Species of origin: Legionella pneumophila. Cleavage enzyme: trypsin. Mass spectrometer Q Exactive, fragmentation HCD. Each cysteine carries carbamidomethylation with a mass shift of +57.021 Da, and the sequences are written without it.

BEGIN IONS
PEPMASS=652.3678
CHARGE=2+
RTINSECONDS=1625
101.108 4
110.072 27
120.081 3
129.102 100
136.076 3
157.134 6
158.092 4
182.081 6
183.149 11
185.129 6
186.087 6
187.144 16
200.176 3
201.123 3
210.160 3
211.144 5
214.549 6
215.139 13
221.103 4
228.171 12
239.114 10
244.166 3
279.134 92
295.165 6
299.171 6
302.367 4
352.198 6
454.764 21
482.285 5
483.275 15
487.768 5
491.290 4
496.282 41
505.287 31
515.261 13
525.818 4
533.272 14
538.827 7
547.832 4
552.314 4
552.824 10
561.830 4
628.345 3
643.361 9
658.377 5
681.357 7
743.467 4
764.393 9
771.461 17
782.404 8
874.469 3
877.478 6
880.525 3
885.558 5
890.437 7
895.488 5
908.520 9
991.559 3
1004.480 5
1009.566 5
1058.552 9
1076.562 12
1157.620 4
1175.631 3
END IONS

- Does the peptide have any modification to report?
  No.

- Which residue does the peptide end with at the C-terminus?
  That is tyrosine (Y).

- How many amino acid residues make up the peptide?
  Its length is 11 residues.

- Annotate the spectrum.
  101.108  a1
110.072  immonium H
136.076  immonium Y
182.081  y1
187.144  internal TI-CO
200.176  a2
201.123  internal VT
210.160  b2-H2O
211.144  b2-NH3
215.139  internal TI
221.103  internal HT-H2O
228.171  b2
239.114  internal HT
295.165  y2
352.198  internal IHT
454.764  b8^2
496.282  b9-H2O^2
505.287  b9^2
515.261  y4-H2O
533.272  y4
552.824  b10-H2O^2
561.830  b10^2
628.345  y5-H2O
643.361  precursor-H2O^2
658.377  b6
743.467  a7
771.461  b7
880.525  a8
908.520  b8
991.559  b9-H2O
1009.566  b9
1058.552  y9-H2O
1076.562  y9
1157.620  y10-H2O
1175.631  y10

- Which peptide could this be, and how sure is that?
  KVTESLIHTIY
ID confidence: 99%
Alternatives: n/a

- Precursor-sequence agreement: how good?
  theoretical_mz=652.3665; error=+2.1 ppm.

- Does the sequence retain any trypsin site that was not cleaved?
  1, namely after K1.